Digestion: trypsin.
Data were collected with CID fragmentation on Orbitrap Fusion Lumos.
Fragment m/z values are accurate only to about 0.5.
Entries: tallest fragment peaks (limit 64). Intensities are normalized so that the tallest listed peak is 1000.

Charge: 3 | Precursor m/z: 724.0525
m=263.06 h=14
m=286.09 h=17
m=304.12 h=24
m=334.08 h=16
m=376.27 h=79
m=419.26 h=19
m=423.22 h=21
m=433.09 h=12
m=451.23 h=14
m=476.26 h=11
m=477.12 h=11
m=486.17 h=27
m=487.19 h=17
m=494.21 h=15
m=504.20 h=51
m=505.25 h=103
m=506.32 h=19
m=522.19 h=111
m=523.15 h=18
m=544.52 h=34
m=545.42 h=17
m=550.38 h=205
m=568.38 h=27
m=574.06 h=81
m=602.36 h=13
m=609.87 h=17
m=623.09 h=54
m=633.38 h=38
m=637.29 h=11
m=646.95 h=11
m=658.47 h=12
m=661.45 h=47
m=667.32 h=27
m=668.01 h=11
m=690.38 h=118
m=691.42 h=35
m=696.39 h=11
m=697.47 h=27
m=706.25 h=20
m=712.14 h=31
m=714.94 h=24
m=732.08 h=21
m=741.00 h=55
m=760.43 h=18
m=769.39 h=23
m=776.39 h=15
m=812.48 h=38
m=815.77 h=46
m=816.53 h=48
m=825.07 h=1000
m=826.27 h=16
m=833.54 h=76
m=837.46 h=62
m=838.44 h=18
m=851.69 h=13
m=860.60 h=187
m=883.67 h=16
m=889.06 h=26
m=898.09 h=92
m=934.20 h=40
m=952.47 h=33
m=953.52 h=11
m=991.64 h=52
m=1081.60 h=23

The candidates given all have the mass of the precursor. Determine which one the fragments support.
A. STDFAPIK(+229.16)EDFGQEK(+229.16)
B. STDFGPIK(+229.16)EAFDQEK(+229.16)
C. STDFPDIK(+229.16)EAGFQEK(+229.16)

A, namely STDFAPIK(+229.16)EDFGQEK(+229.16).

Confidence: 99%
Peak assignments: 304.12 [b3+], 376.27 [y1+], 423.22 [a4+], 504.20 [b5-H2O+], 505.25 [y2+], 506.32 [y2+ isotope], 522.19 [b5+], 523.15 [b5+ isotope], 550.38 [y10+++], 574.06 [y11+++], 633.38 [y3+], 667.32 [b10++], 690.38 [y4+], 691.42 [y4+ isotope], 741.00 [b11++], 769.39 [b12++], 825.07 [y10++], 833.54 [b13++], 837.46 [y5+], 838.44 [y5+ isotope], 860.60 [y11++], 889.06 [b14-H2O++], 898.09 [b14++], 934.20 [y12++], 952.47 [y6+], 953.52 [y6+ isotope], 991.64 [y13++], 1081.60 [y7+]